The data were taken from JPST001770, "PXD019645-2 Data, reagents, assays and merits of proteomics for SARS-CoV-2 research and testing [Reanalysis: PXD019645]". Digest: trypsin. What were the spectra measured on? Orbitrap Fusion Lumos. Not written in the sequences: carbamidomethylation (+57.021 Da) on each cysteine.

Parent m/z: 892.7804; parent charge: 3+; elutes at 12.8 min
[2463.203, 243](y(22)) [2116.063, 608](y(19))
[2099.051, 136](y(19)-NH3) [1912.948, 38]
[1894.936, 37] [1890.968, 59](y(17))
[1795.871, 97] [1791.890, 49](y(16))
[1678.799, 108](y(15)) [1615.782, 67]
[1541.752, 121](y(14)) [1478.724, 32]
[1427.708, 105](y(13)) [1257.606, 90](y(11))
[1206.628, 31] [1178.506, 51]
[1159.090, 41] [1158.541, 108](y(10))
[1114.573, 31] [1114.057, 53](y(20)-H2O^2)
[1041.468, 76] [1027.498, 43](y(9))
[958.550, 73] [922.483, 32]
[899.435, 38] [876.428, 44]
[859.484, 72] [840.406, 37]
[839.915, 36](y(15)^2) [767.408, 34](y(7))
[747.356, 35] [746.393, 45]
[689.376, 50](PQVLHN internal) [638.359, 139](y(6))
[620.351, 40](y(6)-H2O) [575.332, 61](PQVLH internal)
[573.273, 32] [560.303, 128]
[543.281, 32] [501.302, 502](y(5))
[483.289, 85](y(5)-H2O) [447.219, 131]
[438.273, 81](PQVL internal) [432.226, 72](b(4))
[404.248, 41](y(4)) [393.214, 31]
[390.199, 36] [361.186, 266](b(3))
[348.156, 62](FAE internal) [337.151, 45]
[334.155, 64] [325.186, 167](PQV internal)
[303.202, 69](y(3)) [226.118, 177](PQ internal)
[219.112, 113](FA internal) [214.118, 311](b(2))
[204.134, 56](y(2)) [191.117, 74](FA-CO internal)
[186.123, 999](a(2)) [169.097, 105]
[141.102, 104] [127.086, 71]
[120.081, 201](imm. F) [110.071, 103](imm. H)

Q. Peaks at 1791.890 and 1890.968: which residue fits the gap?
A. For a gap of 99.078, the match is valine (V), with residue mass 99.068.

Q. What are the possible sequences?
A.
1. NVFAEPQVLHNGLVMEMEHPTVGK | 0.99

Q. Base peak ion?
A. The identity of the m/z 186.123 peak is a(2): the first 2 residues (NV), charge 1+, minus CO.

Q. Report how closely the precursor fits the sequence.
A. Expected m/z 892.7806; deviation -0.2 ppm.